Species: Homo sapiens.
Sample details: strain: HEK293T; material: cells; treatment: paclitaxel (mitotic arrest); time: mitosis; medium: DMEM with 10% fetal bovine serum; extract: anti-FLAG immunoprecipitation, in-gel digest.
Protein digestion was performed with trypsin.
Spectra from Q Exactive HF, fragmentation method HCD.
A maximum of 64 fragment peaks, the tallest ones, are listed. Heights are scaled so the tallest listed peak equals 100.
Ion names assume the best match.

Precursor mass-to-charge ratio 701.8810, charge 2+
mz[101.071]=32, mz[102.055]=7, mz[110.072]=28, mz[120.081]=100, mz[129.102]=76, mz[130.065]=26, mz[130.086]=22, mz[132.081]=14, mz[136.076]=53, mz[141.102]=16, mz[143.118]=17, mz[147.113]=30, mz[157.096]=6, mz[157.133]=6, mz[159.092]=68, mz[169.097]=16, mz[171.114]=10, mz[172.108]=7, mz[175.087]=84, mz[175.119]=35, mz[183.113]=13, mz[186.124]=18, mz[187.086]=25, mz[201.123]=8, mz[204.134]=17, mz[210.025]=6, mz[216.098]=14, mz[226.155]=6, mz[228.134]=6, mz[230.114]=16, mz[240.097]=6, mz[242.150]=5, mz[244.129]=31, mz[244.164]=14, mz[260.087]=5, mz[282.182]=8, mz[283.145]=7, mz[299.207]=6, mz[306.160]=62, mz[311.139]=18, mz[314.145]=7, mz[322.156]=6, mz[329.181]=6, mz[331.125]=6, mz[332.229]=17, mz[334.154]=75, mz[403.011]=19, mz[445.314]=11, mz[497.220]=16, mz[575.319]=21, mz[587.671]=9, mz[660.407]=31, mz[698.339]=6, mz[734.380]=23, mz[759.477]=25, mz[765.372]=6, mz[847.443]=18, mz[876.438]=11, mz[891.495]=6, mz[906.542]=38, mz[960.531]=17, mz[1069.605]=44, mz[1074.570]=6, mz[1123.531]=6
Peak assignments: 147.113 y1 +K, 332.229 y2 +K[Carbamidomethyl], 445.314 y3 +L, 660.407 y5 +SQ, 759.477 y6 +V, 906.542 y7 +F, 1069.605 y8 +Y, 334.154 b2 +FW, 497.220 b3 +Y, 129.102 y1-18, 130.086 y1-17, 306.160 a2, 216.098 internal-SQ, 242.150 internal-QL, 283.145 internal-YF-28, 299.207 internal-LK[Carbamidomethyl], 311.139 internal-YF, 329.181 internal-SQL, 101.071 immonium Q, 120.081 immonium F, 136.076 immonium Y, 159.092 immonium W
Call: FWYFVSQLK[Carbamidomethyl]K - likely